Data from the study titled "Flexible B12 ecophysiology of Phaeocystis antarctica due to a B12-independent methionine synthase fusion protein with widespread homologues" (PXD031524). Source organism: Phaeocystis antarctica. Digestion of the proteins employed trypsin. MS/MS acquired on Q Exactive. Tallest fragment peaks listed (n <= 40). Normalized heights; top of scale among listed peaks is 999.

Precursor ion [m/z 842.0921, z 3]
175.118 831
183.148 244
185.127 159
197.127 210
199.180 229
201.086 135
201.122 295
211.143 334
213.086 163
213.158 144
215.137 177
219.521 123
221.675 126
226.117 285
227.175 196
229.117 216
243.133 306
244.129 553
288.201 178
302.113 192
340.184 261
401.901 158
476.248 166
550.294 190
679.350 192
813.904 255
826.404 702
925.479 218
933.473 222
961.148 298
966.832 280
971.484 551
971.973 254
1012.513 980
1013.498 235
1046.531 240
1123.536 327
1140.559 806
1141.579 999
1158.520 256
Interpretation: KDPLESIDSGDKVQSVFEEVFR (prob. 90%)
PTMs: none; Calculated mass: 2523.2493 Da; Mass error: +2.0 ppm; Share of listed intensity explained: 62%; Backbone bonds with an ion: 10 of 21; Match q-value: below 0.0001; From protein: Mg-protoporphyrin IX chelatase (chlI, G9FIB3); Taxon: Phaeocystis antarctica; Precursor neutral mass: 2523.254 Da; Residues whose order the peaks leave open: K1-D2, P3-E5, S6-D8, S9-V13, E19-F21
Annotated peaks:
175.118 831 y1
183.148 244 internal PL-CO
185.127 159 unknown
197.127 210 unknown
199.180 229 unknown
201.086 135 unknown
201.122 295 internal SI
211.143 334 internal PL
213.086 163 internal DP
213.158 144 unknown
215.137 177 internal LE-CO
219.521 123 unknown
221.675 126 unknown
226.117 285 b2-H2O
227.175 196 unknown
229.117 216 internal ID
243.133 306 internal LE
244.129 553 b2
288.201 178 unknown
302.113 192 unknown
340.184 261 internal PLE
401.901 158 unknown
476.248 166 unknown
550.294 190 y4
679.350 192 y5
813.904 255 y14²⁺
826.404 702 y6
925.479 218 y7
933.473 222 unknown
961.148 298 unknown
966.832 280 unknown
971.484 551 y17²⁺
971.973 254 unknown
1012.513 980 y8
1013.498 235 unknown
1046.531 240 unknown
1123.536 327 y9-NH3
1140.559 806 y9
1141.579 999 unknown
1158.520 256 unknown